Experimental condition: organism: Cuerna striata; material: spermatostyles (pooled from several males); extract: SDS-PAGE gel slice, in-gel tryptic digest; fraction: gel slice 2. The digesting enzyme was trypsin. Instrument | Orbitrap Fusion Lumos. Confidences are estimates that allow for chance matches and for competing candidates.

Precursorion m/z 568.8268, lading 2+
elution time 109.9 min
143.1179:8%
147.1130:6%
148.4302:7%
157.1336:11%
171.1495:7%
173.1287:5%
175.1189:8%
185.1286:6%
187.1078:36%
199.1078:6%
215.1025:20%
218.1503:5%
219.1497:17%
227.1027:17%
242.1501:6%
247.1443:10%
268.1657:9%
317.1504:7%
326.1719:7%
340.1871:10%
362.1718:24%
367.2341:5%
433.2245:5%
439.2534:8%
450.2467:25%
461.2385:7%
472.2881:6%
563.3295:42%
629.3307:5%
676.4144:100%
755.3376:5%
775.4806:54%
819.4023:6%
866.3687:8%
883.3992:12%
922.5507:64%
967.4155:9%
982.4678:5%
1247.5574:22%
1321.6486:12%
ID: DVFVLLFQR
Confidence: 99%
Alternatives: nothing close
Elemental formula: C55H85N13O13 | Monoisotopic mass: 1135.6390 Da | Precursor error: +0.1 ppm | Intensity explained: 64% | Bonds covered: 6 of 8 | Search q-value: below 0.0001 | From protein: Exportin-2 (g.21741, A0A1B6GBG3) | Precursor neutral mass: 1135.639 Da | Residues whose order the peaks leave open: D1-V2, F7-Q8
Peak assignments:
175.1189	y1
187.1078	a2
215.1025	b2
219.1497	internal-VF-CO
247.1443	internal-VF
362.1718	b3
450.2467	y3
461.2385	b4
563.3295	y4
676.4144	y5
775.4806	y6
922.5507	y7
Probable co-eluting peptide: ALTVPELVQQM(ox)FDAK, 3+, precursor 569.30. Ions: y1 147.1130, b2 185.1286, y2 218.1503, y6 755.3376, y7 883.3992, y8 982.4678, y11 1321.6486